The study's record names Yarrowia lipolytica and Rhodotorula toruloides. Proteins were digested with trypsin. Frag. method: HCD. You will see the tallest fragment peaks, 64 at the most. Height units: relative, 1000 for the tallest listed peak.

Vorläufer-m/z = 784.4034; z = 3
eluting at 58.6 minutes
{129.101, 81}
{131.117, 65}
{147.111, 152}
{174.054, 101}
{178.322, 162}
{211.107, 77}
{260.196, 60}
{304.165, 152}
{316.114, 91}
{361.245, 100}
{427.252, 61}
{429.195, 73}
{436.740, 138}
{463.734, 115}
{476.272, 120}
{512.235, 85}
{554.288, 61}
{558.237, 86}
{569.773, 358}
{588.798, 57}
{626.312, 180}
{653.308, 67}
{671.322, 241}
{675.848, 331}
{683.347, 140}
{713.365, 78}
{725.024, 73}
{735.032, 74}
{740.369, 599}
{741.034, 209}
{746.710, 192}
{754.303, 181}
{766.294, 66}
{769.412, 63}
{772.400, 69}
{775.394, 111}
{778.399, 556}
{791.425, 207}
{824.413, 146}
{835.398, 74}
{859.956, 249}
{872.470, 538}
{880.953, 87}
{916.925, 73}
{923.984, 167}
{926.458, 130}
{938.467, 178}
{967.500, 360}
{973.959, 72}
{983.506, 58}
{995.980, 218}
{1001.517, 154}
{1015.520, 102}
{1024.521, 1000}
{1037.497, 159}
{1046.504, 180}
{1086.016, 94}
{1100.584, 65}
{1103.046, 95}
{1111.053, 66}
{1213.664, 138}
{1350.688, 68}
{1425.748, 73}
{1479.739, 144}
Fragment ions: y1 (147.111) | y2 (260.196) | y3 (361.245) | y4 (476.272) | y8 (872.470) | y8 2+ (436.740) | y9 (1001.517) | y10 (1100.584) | y11 (1213.664) | y13 (1425.748) | y14 2+ (791.425) | y15 2+ (859.956) | y16 2+ (923.984) | y17 2+ (967.500) | y18 2+ (1024.521) | y18 3+ (683.347) | y19 3+ (746.710) | b2 (304.165) | b7 (926.458) | b7 2+ (463.734) | b9 2+ (569.773) | b10 2+ (626.312) | b11 (1350.688) | b11 2+ (675.848) | b12 (1479.739) | b12 2+ (740.369) | b14 2+ (824.413) | b15 2+ (880.953) | b16 2+ (938.467) | b17 2+ (995.980) | b18 2+ (1046.504) | b19 2+ (1103.046) | y1-H2O (129.101) | y9-H2O (983.506) | y18-H2O 2+ (1015.520) | y19-NH3 2+ (1111.053) | b18-H2O 2+ (1037.497) | precursor-H2O 3+ (778.399) | int PALDD (512.235)
Ranked matches:
- LW(kyn)NSQHRPDLVEPALDDTLK | 0.90
Modifications: oxidation to kynurenine on W2
Monoisotopic mass: 2350.1917 Da
Mass error: -1.4 ppm
Matched intensity: 77%
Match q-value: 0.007
Observed mass: 2350.188 Da
Order not shown by the fragments: P8-D9, P13-A14